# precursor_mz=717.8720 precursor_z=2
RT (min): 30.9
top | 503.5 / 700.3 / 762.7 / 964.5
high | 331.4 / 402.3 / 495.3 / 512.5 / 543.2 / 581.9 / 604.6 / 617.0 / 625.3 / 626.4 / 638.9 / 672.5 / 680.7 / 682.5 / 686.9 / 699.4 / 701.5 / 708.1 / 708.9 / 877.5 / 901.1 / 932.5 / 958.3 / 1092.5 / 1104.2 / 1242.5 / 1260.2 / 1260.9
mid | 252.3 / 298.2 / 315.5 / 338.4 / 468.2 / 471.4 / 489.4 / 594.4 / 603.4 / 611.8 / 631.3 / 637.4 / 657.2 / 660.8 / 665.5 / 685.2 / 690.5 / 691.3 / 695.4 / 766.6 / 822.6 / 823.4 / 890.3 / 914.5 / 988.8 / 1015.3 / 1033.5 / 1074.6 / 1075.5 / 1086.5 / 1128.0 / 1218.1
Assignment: SAALQSC[+57.0215]LTTAGVR (prob. 99%)
Precursor mass error: -0.2 ppm | Backbone bonds with an ion: 9 of 13
Fragment annotation:
331.4  y3
402.3  y4
503.5  y5
604.6  y6
877.5  y8
964.5  y9
1092.5  y10
603.4  y11++
638.9  y12++
471.4  b5
932.5  b9
1033.5  b10
1074.6  y10-H2O
594.4  y11-H2O++
700.3  b7-H2O
914.5  b9-H2O
1086.5  b11-H2O
1242.5  b13-H2O
708.9  prec-H2O++
701.5  b7-H2O 13C
1075.5  y10-H2O 13C

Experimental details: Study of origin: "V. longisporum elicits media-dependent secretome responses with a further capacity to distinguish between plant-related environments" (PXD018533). The sample material stems from Verticillium longisporum. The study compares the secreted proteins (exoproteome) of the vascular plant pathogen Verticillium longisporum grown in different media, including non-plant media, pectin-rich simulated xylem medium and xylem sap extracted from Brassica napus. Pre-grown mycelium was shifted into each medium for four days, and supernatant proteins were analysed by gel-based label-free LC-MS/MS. The peptides come from proteins digested with trypsin. Instrument: LTQ Orbitrap Velos (fragmentation by CID). Low-resolution MS/MS; allow 0.5 m/z on fragment masses.